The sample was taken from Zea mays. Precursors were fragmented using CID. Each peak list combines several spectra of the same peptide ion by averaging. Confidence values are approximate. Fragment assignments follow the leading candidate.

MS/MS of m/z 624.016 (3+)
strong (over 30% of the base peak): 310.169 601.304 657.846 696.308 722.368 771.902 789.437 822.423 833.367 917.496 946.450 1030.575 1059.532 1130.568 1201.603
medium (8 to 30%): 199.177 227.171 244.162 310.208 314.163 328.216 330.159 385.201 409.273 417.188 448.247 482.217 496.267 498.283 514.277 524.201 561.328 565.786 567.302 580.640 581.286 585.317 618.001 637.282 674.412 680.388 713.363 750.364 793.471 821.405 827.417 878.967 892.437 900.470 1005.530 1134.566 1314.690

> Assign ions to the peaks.
310.169  y2 +YK
482.217  y4 +GD
581.286  y5 +V
696.308  y6 +D
833.367  y7 +H
417.188  y7++
946.450  y8 +L
1059.532  y9 +L
1130.568  y10 +A
565.786  y10++
1201.603  y11 +A
601.304  y11++
1314.690  y12 +L
657.846  y12++
722.368  y13++ +E
771.902  y14++ +V
822.423  y15++ +T
878.967  y16++ +L
227.171  b2 +LL
328.216  b3 +T
713.363  y13-H2O++
310.208  b3-H2O
409.273  b4-H2O
793.471  b8-H2O
199.177  a2
618.001  prec-H2O+++
314.163  ELA internal
330.159  TVE internal
385.201  ELAA internal

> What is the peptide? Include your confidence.
LLTVELAALLHDVGDYK 99%

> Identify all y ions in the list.
y2, y4, y5, y6, y7, y8, y9, y10, y11, y12, y13, y14, y15 and y16.